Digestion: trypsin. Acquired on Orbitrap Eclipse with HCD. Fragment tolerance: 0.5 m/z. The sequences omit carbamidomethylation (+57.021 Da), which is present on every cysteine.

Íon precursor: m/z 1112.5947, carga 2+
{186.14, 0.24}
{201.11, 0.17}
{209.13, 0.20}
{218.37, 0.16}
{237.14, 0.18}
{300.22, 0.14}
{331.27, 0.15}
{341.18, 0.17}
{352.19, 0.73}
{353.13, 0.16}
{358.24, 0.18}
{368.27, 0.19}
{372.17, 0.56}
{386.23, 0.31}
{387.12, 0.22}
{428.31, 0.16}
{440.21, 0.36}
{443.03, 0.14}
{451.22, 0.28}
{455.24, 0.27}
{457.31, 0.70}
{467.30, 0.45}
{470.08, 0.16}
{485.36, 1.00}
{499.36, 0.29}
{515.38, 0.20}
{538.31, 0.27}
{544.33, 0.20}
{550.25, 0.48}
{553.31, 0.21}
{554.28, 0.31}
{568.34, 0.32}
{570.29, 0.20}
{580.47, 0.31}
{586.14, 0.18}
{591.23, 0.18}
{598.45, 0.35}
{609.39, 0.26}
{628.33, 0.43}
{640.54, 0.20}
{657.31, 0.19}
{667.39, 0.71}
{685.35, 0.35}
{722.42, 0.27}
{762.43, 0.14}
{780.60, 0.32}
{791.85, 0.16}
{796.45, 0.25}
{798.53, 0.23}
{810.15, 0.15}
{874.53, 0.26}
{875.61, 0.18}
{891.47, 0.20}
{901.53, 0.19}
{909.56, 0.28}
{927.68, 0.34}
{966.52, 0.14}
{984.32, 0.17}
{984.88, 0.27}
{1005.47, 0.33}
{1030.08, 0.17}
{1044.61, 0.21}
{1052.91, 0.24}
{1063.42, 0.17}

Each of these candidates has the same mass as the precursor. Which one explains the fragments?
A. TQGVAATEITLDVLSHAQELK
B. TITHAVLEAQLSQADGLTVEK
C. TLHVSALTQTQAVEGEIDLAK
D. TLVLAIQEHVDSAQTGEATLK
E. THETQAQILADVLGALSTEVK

C
Matched b and y ions stand at 4 for A, 3 for B, 12 for C, 2 for D and 4 for E.

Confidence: 0.99
Annotation: y(2)-NH3 = 201.11 | y(2) = 218.37 | y(3) = 331.27 | b(3) = 352.19 | b(3) 13C = 353.13 | y(4)-H2O = 428.31 | b(4) = 451.22 | b(5) = 538.31 | b(6)-H2O = 591.23 | b(6) = 609.39 | b(7) = 722.42 | y(8) = 874.53 | y(8) 13C = 875.61 | y(19)++ = 1005.47 | y(10) = 1044.61